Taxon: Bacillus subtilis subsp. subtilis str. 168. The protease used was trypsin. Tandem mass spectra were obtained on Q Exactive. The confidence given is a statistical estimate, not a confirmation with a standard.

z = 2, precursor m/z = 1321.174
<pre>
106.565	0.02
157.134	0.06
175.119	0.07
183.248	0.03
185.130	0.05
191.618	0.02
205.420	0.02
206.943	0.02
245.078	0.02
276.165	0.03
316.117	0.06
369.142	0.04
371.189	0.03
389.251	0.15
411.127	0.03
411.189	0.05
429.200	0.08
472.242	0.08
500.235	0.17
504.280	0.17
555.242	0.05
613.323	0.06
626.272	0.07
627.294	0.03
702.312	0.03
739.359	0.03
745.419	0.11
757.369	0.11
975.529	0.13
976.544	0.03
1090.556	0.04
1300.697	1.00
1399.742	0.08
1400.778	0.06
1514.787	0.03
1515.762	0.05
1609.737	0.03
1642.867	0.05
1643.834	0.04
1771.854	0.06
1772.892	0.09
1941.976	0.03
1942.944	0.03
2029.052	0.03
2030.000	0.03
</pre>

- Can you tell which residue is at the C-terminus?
  Arginine (R).

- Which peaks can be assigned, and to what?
  y1 = 175.119; y2 = 276.165; y3 = 389.251; y4 = 504.280; y6 = 745.419; y8 = 975.529; y9 = 1090.556; y11 = 1300.697; y12 = 1399.742; y13 = 1514.787; y14 = 1642.867; y17 = 1941.976; y18 = 2029.052; b2 = 185.130; b4 = 429.200; b5 = 500.235; b6 = 613.323; b8 = 757.369; b4-H2O = 411.189; b8-H2O = 739.359; a2 = 157.134; a5 = 472.242; internal ED = 245.078; internal EDA = 316.117

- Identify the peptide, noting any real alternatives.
  AIEDALSGIEQDVPIDMVQIDLTR - firm, 99%

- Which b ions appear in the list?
  b2, b4, b5, b6 and b8.

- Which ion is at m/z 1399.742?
  The identity of the m/z 1399.742 peak is y12: the last 12 residues (VPIDMVQIDLTR), charge 1+.

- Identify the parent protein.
  tRNA modification GTPase MnmE (mnmE, P25811), residues 407 to 430.

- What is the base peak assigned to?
  Ion: y11. m/z: 1300.697. Corresponds to the last 11 residues (PIDMVQIDLTR), charge 1+.